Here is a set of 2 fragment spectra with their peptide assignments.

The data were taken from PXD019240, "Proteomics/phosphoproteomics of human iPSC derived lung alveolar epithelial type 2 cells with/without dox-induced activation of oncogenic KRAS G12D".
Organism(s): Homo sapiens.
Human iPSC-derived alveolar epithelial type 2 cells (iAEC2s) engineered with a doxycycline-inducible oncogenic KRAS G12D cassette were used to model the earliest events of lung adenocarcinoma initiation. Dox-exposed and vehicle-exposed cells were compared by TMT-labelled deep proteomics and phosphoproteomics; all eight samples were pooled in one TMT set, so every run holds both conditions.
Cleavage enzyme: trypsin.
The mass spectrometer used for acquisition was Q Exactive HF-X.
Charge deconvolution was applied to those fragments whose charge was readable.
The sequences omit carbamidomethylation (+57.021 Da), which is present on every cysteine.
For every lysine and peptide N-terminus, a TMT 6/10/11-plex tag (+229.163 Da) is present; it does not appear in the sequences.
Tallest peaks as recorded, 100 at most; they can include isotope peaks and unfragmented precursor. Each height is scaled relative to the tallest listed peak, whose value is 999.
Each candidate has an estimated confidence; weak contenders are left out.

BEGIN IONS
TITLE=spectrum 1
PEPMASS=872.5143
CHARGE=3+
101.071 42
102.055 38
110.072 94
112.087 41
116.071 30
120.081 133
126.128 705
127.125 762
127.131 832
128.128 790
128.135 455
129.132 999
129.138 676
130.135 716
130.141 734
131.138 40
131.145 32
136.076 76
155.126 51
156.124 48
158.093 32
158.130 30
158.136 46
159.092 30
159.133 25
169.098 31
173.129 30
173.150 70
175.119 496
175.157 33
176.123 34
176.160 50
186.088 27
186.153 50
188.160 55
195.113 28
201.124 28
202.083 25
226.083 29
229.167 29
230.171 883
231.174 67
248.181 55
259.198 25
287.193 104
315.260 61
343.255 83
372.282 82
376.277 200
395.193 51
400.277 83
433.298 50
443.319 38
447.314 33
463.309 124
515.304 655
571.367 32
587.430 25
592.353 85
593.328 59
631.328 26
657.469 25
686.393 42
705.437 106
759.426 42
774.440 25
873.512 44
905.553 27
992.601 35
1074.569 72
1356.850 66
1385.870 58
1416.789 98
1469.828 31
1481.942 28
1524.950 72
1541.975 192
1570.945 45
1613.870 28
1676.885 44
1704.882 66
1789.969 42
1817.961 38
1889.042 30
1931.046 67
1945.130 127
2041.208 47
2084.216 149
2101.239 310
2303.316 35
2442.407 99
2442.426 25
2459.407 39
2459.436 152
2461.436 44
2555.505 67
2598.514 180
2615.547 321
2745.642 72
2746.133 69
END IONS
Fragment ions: {"175.119": "y1", "1541.975": "y12", "2101.239": "y17", "287.193": "b1", "400.277": "b2", "515.304": "b3", "759.426": "b5", "1074.569": "b8", "1889.042": "b14", "158.093": "y1-17", "1524.950": "y12-17", "2084.216": "y17-17", "259.198": "a1", "372.282": "a2", "2615.547": "parent", "102.055": "imm. E", "112.087": "imm. R-17", "120.081": "imm. F", "230.171": "cleaved tag", "126.128": "tag reporter", "127.125": "tag reporter", "127.131": "tag reporter", "128.128": "tag reporter", "128.135": "tag reporter", "129.132": "tag reporter", "129.138": "tag reporter", "130.135": "tag reporter", "130.141": "tag reporter", "131.138": "tag reporter", "131.145": "tag reporter", "176.123": "y1+i", "231.174": "cleaved tag+i"}
Match: GIDPFSLDALSKEGIVALRR
Est. probability: 0.90
PTMs: only the fixed ones | Monoisotopic mass: 2614.5212 Da | Explained intensity: 74% | Protein match: T-complex protein 1 subunit zeta (CCT6A, P40227) | Protein's organism: Homo sapiens

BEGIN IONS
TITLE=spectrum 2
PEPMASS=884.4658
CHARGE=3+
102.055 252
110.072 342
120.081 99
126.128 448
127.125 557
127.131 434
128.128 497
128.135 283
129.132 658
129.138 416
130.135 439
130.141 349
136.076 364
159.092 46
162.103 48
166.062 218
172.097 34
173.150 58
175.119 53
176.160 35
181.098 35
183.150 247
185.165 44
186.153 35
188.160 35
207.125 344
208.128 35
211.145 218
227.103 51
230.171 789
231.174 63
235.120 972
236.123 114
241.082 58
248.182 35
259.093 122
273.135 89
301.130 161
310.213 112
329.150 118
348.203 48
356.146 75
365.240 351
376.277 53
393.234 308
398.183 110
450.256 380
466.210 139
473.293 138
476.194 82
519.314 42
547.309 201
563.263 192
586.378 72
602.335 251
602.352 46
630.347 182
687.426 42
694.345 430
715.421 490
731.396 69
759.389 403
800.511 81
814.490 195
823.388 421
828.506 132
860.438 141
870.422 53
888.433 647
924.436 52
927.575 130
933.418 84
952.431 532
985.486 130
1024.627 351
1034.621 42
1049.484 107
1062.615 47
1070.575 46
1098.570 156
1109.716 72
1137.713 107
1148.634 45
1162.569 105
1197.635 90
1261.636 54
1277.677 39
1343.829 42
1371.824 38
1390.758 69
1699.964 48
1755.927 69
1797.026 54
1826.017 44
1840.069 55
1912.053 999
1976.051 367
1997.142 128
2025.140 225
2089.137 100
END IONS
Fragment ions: {"329.150": "y2", "466.210": "y3", "563.263": "y4", "1148.634": "y7", "1277.677": "y8", "1390.758": "y9", "1699.964": "y12", "393.234": "b1", "450.256": "b2", "547.309": "b3", "694.345": "b4", "823.388": "b5", "952.431": "b6", "1049.484": "b7", "1162.569": "b8", "1261.636": "b9", "1976.051": "b13", "2089.137": "b14", "630.347": "b4-64", "759.389": "b5-64", "888.433": "b6-64", "985.486": "b7-64", "1098.570": "b8-64", "1197.635": "b9-64", "1797.026": "b12-64", "1912.053": "b13-64", "2025.140": "b14-64", "365.240": "a1", "519.314": "a3", "924.436": "a6", "310.213": "internal PLV", "348.203": "internal LPH", "356.146": "internal EEP", "398.183": "internal PHY", "586.378": "internal KDL", "602.335": "internal EKD", "715.421": "internal IEKD", "102.055": "imm. E", "110.072": "imm. H", "120.081": "imm. F", "136.076": "imm. Y", "230.171": "cleaved tag", "126.128": "tag reporter", "127.125": "tag reporter", "127.131": "tag reporter", "128.128": "tag reporter", "128.135": "tag reporter", "129.132": "tag reporter", "129.138": "tag reporter", "130.135": "tag reporter", "130.141": "tag reporter", "231.174": "cleaved tag+i"}
Match: YGPM[+15.9949]EEPLVIEKDLPHYF
Est. probability: 0.99
PTMs: oxidation on M4 | Monoisotopic mass: 2650.3759 Da | Explained intensity: 72% | Protein match: Phospholipid hydroperoxide glutathione peroxidase GPX4 (GPX4, P36969) | Protein's organism: Homo sapiens